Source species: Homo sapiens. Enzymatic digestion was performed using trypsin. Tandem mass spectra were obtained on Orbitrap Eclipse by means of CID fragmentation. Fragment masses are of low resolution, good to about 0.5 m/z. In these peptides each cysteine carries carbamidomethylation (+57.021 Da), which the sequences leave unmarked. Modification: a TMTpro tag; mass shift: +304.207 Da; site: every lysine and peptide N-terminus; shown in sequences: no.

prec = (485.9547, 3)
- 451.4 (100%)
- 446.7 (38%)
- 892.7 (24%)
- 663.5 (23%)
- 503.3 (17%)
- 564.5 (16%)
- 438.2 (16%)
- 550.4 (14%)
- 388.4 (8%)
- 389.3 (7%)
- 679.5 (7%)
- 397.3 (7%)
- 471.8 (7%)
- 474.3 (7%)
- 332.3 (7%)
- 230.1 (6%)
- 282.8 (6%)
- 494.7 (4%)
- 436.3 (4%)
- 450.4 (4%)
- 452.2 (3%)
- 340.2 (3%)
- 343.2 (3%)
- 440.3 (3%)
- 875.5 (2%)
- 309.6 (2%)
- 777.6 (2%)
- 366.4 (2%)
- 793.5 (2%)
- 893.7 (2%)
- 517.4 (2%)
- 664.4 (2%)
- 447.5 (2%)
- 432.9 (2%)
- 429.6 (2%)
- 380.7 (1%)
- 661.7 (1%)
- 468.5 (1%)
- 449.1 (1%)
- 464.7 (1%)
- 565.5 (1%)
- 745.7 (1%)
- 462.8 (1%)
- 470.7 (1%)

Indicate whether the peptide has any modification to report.
No modifications to list.

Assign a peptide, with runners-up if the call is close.
MNINDLK (prob. 0.99)

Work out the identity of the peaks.
y(1) +K at 451.4; y(2) +L at 564.5; y(2)²⁺ at 282.8; y(3) +D at 679.5; y(4) +N at 793.5; y(4)²⁺ at 397.3; b(1) +M at 436.3; b(2) +N at 550.4; b(3) +I at 663.5; b(4) +N at 777.6; b(5) +D at 892.7; b(5)²⁺ at 446.7; b(6)²⁺ +L at 503.3; y(4)-H2O²⁺ at 388.4; b(5)-NH3 at 875.5; b(5)-H2O²⁺ or b(5)-NH3²⁺ at 438.2; y(1) M+1 at 452.2; y(2) M+1 at 565.5; b(3) M+1 at 664.4; b(5) M+1 at 893.7

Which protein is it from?
UDP-N-acetylhexosamine pyrophosphorylase (UAP1, Q16222), residues 1 to 7.

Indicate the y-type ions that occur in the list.
y1, y2, y3 and y4.

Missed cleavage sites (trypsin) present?
No missed cleavages.